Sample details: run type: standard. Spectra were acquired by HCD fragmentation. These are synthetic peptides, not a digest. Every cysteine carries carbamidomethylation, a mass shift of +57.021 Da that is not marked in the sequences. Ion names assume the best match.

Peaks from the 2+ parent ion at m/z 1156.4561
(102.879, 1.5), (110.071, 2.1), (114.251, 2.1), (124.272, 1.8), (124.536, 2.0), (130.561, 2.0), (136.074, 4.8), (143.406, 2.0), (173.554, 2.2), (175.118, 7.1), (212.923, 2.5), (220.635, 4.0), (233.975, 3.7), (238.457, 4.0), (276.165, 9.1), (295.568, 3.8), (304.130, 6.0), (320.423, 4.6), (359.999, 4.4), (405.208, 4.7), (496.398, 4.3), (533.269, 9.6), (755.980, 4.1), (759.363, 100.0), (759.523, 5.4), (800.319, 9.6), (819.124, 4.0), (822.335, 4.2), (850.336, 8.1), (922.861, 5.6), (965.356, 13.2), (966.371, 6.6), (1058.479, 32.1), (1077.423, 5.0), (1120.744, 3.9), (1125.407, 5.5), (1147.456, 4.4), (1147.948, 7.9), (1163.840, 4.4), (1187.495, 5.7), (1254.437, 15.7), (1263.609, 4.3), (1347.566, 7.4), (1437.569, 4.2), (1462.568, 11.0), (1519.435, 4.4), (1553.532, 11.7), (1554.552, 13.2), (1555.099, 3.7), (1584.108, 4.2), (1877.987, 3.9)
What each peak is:
110.07: H immonium
136.07: Y immonium
175.12: y1
276.17: y2
304.13: b3-H2O
405.21: y3
533.27: y4
759.36: y6
800.32: y13^2+
822.34: a7
850.34: b7
965.36: b8
1058.48: y9
1077.42: y17^2+
1125.41: b9
1147.46: parent-H2O^2+
1147.95: parent-NH3^2+
1187.50: y10
1254.44: b10
1347.57: y11
1462.57: y12
1553.53: b13
Peptide call: ASYFDEHDCEPSDPEQETR, firm, 99%
Modifications: only the fixed ones; Molecular formula: C95H134N26O40S; Monoisotopic mass: 2310.8971 Da; Error: +0.2 ppm; Explained intensity: 71%; Cleavages seen: 11 of 18